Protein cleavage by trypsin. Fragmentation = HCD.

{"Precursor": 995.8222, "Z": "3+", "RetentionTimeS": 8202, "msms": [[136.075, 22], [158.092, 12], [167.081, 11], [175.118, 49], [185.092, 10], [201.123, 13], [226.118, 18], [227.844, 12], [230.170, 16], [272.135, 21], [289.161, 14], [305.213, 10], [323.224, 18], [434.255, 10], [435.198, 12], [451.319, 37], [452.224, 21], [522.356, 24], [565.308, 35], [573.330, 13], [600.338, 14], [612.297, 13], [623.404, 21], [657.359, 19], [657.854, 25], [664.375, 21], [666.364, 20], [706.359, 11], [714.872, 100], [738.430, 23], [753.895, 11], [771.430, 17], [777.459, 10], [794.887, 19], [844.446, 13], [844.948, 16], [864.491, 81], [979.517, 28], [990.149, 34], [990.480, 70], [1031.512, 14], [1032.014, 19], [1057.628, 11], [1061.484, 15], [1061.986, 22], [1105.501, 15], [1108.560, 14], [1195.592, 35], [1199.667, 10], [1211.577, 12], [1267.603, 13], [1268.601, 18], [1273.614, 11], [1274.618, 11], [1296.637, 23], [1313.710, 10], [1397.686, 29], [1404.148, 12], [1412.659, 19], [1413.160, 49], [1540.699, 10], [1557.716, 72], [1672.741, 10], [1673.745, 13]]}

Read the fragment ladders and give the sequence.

A precursor at m/z 995.8222 with charge 3+ means a neutral mass of 2984.445 Da.

y ions, from the C-terminus, starting at water plus a proton (19.018):
y1 175.118: +156.100 = R
y2 289.161: +114.043 = N
y3 452.224: +163.063 = Y
y4 565.308: +113.084 = L/I
y5 664.375: +99.067 = V
y6 777.459: +113.084 = L/I
y7 864.491: +87.032 = S
y8 979.517: +115.026 = D
y9 1108.560: +129.043 = E
y10 1195.592: +87.032 = S
y11 1296.637: +101.045 = T
y12 1397.686: +101.049 = T
y13 1557.716: +160.030 = C(+57.02)
y14 1672.741: +115.025 = perhaps D
Last y ion to whole peptide (MH+): 1312.71 = a stretch of undetermined residues

b ions, from the N-terminus, starting at a proton (1.007):
b1 434.255: +433.248 = E with the terminal +304.21
b ion 1199.667: +765.412 = a stretch of undetermined residues
b ion 1313.710: +114.043 = N

Putting the steps together: [TMTpro]-E(765.412 Da)N(115.025 Da)C[Carbamidomethyl]TTSEDSLVLYNR. This is not a full sequence. Each L may be isoleucine.

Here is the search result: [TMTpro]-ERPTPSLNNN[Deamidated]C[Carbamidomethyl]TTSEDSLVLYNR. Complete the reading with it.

765.412 Da is RPTPSLN, whose residues add up to 765.413.
115.025 Da is N[Deamidated], whose residues add up to 115.027.
The whole peptide comes to 2984.447 Da, against 2984.445 measured.

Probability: 99%
Matched peaks:
  714.872 b10++
  864.491 y7+
  1557.716 y13+
  990.480 prec-NH3+++ M+1
  175.118 y1+
  1195.592 y10+
  565.308 y4+
  990.149 prec-NH3+++
  1397.686 y12+
  979.517 y8+
  1296.637 y11+
  1061.986 b16++ M+1
  136.075 Y immonium
  452.224 y3+
  664.375 y5+
  272.135 y2-NH3+
  794.887 b11++
  657.359 b9++
  771.430 b4-NH3+
  1061.484 b16++
  289.161 y2+
  600.338 b8++
  1108.560 y9+
  1673.745 y14+ M+1
  573.330 b2-NH3+
  201.123 int(SL)
  158.092 y1-NH3+
  435.198 y3-NH3+
  706.359 b10-NH3++
  167.081 int(PS-H2O)
  1199.667 b8+
  185.092 int(PS)
  1540.699 y13-NH3+
  434.255 b1+
  1313.710 b9+
  1672.741 y14+
  777.459 y6+
  305.213 intact tag